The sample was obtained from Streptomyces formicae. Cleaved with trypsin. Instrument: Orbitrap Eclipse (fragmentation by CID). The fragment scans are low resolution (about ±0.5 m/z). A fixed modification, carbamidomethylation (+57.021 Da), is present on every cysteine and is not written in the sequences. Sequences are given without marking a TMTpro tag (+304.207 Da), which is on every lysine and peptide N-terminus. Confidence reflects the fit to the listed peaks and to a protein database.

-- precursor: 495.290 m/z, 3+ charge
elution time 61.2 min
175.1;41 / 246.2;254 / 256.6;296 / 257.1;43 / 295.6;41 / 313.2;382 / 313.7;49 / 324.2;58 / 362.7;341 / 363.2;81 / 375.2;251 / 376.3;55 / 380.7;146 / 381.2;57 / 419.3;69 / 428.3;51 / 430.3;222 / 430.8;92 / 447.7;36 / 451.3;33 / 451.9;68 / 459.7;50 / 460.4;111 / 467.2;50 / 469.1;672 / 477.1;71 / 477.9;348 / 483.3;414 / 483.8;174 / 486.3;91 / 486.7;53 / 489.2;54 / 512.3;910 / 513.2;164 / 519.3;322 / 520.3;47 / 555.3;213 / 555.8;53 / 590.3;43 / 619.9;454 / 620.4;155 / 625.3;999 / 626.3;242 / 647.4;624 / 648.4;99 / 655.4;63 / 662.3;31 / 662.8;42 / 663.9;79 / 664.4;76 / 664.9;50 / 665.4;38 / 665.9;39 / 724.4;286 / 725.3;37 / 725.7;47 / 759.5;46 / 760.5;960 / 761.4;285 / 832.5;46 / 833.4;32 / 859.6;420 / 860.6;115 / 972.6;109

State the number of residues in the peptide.
Length: 11 residues.

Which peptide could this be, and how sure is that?
1. VDAGLVIHEAR | 99%

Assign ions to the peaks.
y1+ 175.1; y2+ 246.2; y4++ 256.6; y5++ 313.2; y6++ 362.7; y3+ 375.2; b5++ 380.7; y7++ 419.3; b6++ 430.3; y8++ 447.7; b7-H2O++ 477.9; y9++ 483.3; y4+ 512.3; y4+ isotope 513.2; b2+ 519.3; b2+ isotope 520.3; b8++ 555.3; b3+ 590.3; b9++ 619.9; y5+ 625.3; y5+ isotope 626.3; b4+ 647.4; b4+ isotope 648.4; b10++ 655.4; y6+ 724.4; y6+ isotope 725.3; b5+ 760.5; b5+ isotope 761.4; b6+ 859.6; b6+ isotope 860.6; b7+ 972.6

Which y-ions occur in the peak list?
y1, y2, y3, y4, y5, y6, y7, y8 and y9.

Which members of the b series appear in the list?
b2, b3, b4, b5, b6, b7, b8, b9 and b10.

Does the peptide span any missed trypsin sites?
Missed cleavages: none.

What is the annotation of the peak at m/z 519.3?
m/z 519.3 corresponds to b2+, i.e. the first 2 residues (VD), charge 1+.